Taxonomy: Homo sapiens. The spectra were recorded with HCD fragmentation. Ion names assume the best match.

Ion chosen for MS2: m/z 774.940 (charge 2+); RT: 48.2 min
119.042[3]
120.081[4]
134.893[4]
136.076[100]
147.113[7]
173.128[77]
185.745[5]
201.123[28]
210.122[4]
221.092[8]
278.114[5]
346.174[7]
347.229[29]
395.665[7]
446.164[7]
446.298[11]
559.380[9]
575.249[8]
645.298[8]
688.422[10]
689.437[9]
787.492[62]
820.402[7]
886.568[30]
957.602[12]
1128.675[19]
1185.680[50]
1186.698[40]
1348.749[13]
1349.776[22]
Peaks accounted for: 147.113 y1 +K, 347.229 y3 +TV, 446.298 y4 +V, 559.380 y5 +L, 688.422 y6 +E, 787.492 y7 +V, 886.568 y8 +V, 957.602 y9 +A, 1128.675 y11 +GN, 1185.680 y12 +G, 1348.749 y13 +Y, 201.123 b2 +SL, 346.174 b3-H2O, 575.249 b6-NH3, 645.298 b7-H2O, 173.128 a2, 221.092 int YG, 278.114 int YGG, 136.076 Imm-Y
Possible peptides:
1) SLYGGNAVVELVTVK (high, 90%)
Modifications: none
Intensity explained: 82%
Cleavages seen: 11 of 14
Observed mass: 1547.865 Da